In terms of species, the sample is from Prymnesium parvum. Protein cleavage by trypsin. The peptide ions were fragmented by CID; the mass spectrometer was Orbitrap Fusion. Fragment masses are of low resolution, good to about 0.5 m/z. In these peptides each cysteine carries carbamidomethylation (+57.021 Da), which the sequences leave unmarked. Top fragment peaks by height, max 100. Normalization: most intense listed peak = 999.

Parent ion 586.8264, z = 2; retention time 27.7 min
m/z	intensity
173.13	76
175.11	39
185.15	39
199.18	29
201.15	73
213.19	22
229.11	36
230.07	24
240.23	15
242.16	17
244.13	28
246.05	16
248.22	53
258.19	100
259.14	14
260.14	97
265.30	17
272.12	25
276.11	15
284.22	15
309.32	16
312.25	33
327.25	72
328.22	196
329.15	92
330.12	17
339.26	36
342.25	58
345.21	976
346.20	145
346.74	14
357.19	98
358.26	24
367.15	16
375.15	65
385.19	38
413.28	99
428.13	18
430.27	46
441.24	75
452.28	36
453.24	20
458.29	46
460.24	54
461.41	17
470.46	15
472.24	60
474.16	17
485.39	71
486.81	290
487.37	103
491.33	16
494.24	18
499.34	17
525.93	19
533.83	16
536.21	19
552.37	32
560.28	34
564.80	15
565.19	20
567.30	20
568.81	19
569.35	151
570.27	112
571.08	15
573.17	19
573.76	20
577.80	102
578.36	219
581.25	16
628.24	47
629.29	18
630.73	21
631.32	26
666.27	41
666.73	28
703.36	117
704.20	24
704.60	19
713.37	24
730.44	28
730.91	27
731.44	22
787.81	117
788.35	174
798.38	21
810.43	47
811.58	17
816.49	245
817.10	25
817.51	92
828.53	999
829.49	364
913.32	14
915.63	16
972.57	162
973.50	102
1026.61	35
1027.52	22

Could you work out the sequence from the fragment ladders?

The 2+ precursor at m/z 586.8264 corresponds to a neutral mass of 1171.638 Da.

From the C-terminus, the y series, with water plus one proton (19.018) as its origin:
y2 248.22: +229.20 = a mass that would fit D + N, or K/Q + T
y3 345.21: +96.99 = P
y4 460.24: +115.03 = D
y6 703.36: +243.12 = a mass that would fit D + K/Q, or E + N, or G + W, or R + S
y7 816.49: +113.13 = L/I
y? 972.57: +156.08 = a mass that would fit R, or G + V
Whole peptide (MH+) minus the last y ion: 200.08 = a mass that would fit A + E, or L/I + S, or T + V

b series read N-terminus first; origin at a proton (1.007):
b2 201.15: +200.14 = a mass that would fit A + E, or L/I + S, or T + V
b3 258.19: +57.04 = G
b4 357.19: +99.00 = V
b? 713.37: +356.18 = an unread stretch
b? 828.53: +115.16 = D
b? 1026.61: +198.08 = a mass that would fit P + T, or V + V
Taking water and the last b ion from MH+ leaves 128.02 = K/Q

The complement of y 248.22 lies 101.18 from b 1026.61: T

What the steps support is <200.14>GVL<243.12>DPT(K/Q); they leave the rest open. L stands for leucine or isoleucine, which have the same mass.

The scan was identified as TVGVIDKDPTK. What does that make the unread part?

TV accounts for the 200.14 gap (calc. 200.116).
DK accounts for the 243.12 gap (calc. 243.122).
Whole peptide: calculated 1171.645 Da, measured 1171.638.

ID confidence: near certain
Marked peaks:
y(2)	248.22
y(3)	345.21
y(4)	460.24
y(6)	703.36
y(7)	816.49
y(8) 2+	458.29
y(9)	972.57
y(9) 2+	486.81
b(2)	201.15
b(3)	258.19
b(4)	357.19
b(7)	713.37
b(8)	828.53
b(10)	1026.61
y(3)-H2O	327.25
y(3)-NH3	328.22
y(7)-H2O	798.38
b(4)-H2O	339.26
b(5)-H2O	452.28
b(6)-H2O	567.30
b(8)-H2O	810.43
a(2)	173.13
parent-H2O 2+	577.80
b(4) 13C	358.26
y(4) 13C	461.41
y(6) 13C	704.20
b(8)-H2O 13C	811.58
b(8) 13C	829.49
y(9) 13C	973.50
b(10) 13C	1027.52